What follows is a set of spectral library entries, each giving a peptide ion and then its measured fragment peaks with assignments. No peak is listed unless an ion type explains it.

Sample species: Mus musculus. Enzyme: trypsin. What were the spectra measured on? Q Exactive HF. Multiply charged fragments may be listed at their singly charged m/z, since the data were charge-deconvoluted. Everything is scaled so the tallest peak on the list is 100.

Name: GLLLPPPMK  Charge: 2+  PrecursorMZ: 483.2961
143.118 14 a2
147.113 3 y1
171.113 16 b2
195.113 3 int PP
199.181 7 int LL-CO
211.145 1 int LP
227.176 3 int LL
278.154 2 y2
284.197 38 b3
326.154 1 int PPM
375.207 16 y3
423.207 2 int PPPM
472.260 42 y4
569.313 100 y5
682.397 12 y6
795.478 4 y7
Confidence in the match: 99%

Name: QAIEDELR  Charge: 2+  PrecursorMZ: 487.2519
172.108 13 a2
175.119 45 y1
182.093 27 b2-H2O
288.203 43 y2
417.246 25 y3
532.273 52 y4
643.305 33 y5-H2O
661.316 100 y5
668.288 11 b6-H2O
774.399 73 y6
845.439 11 y7
Confidence in the match: 98%

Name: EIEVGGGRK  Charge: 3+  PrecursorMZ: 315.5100
147.113 6 y1
201.124 31 int EV-CO
209.132 15 y4(2+)
211.108 7 int EV-H2O
215.139 9 a2
225.124 7 b2-H2O
229.119 3 int EV
237.643 62 y5(2+)
243.135 5 b2
328.173 2 int GGGR
351.699 5 y7(2+)
360.235 9 y3
417.258 14 y4
457.253 6 y5-NH3
474.279 100 y5
573.348 23 y6
684.379 95 y7-H2O
Confidence in the match: 99%